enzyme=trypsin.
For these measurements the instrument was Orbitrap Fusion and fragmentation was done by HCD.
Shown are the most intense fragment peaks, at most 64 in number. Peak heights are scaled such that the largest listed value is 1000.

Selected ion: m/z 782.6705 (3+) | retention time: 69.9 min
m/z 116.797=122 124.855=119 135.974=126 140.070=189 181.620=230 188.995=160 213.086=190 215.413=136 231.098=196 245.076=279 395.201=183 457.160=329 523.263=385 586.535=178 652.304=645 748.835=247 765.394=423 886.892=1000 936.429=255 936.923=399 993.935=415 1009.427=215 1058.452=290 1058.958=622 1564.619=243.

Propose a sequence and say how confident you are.
ETEDVFERSEDEDIEQYGR
How sure: 0.99
Also possible: none

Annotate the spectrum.
213.086 [b2-18] | 231.098 [b2] | 245.076 [ED internal] | 395.201 [y3] | 457.160 [b4-18] | 523.263 [y4] | 652.304 [y5] | 748.835 [y12^2] | 765.394 [y6] | 886.892 [y14^2] | 936.429 [y15^2] | 936.923 [y15^2 iso1] | 993.935 [y16^2] | 1058.452 [y17^2] | 1058.958 [y17^2 iso1] | 1564.619 [b13-17]

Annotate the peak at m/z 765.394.
m/z 765.394 = y6; the last 6 residues (IEQYGR), charge 1+.

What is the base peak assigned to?
Peak m/z 886.892 -> y14^2: the last 14 residues (FERSEDEDIEQYGR), charge 2+.

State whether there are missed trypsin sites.
1 left uncut: after R8.

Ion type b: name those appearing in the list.
b2.